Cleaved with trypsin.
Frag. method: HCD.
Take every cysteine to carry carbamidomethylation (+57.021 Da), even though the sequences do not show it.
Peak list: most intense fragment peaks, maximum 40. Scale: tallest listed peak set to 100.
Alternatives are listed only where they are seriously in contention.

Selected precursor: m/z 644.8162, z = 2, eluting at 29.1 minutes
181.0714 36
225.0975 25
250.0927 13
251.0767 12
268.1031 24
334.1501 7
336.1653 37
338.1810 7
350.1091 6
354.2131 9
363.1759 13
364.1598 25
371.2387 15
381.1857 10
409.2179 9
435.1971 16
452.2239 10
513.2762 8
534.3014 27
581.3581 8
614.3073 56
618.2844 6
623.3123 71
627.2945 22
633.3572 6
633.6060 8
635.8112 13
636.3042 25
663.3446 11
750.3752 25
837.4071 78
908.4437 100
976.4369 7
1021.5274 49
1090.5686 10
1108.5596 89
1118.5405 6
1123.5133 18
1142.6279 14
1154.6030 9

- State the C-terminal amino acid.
  Arginine, i.e. R.

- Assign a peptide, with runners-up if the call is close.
  [Carbamyl]-HSLASSEYPVR (very strong, 99%)

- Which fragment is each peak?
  {"181.07": "b1", "250.09": "b2-H2O", "268.10": "b2", "354.21": "y3-NH3", "363.18": "b3-H2O", "371.24": "y3", "381.19": "b3", "452.22": "b4", "534.30": "y4", "635.81": "p-H2O++", "636.30": "p-NH3++", "663.34": "y5", "750.38": "y6", "837.41": "y7", "908.44": "y8", "1021.53": "y9", "1108.56": "y10"}

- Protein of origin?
  Galactokinase (GALK1, P51570), residues 229 to 239.

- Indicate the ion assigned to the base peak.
  The signal at m/z 908.4437 corresponds to y8, namely the last 8 residues (ASSEYPVR), charge 1+.

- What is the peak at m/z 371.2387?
  m/z 371.2387 is labelled y3, which refers to the last 3 residues (PVR), charge 1+.